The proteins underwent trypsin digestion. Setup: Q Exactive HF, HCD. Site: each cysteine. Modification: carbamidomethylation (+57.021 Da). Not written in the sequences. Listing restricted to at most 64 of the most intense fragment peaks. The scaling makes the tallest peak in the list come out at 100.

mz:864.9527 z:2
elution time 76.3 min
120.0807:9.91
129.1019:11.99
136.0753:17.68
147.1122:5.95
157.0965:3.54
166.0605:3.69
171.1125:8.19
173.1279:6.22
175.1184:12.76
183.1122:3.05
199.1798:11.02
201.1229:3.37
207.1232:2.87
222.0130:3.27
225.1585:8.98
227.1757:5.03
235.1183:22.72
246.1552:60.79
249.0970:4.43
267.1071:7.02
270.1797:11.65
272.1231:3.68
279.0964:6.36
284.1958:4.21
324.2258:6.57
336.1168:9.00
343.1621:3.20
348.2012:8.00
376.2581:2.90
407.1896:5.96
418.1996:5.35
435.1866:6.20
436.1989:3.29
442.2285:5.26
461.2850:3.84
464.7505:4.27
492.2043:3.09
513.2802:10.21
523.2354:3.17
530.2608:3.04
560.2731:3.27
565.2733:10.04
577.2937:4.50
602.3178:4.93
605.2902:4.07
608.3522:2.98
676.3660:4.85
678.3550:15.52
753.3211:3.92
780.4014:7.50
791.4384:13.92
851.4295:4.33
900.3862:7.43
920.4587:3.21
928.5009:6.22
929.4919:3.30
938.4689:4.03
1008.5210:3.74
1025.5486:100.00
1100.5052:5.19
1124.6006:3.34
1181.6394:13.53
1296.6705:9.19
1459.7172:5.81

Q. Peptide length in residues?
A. Residues: 16.

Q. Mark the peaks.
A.
  175.1184 y1
  246.1552 y2
  418.1996 y4
  565.2733 y5
  678.3550 y6
  791.4384 y7
  928.5009 y8
  464.7505 y8 2+
  1025.5486 y9
  513.2802 y9 2+
  1181.6394 y11
  1296.6705 y12
  1459.7172 y13
  171.1125 b2
  270.1797 b3
  605.2902 b6
  938.4689 b9
  1008.5210 y9-NH3
  530.2608 b5-H2O
  920.4587 b9-H2O
  577.2937 a6
  129.1019 GV-CO internal
  157.0965 GV internal
  199.1798 LI-CO internal
  207.1232 PH-CO internal
  227.1757 LI internal
  235.1183 PH internal
  272.1231 DGV internal
  279.0964 YD internal
  336.1168 YDG internal
  348.2012 PHL internal
  435.1866 GVYD internal
  461.2850 PHLI internal
  608.3522 PHLIF internal
  120.0807 imm. F
  136.0753 imm. Y

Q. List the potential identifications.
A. LGVYDGVPHLIFGDAR (99%)

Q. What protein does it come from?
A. MCG1035416 (mCG_1035416, A0ABJ3HKR0), residues 225 to 240.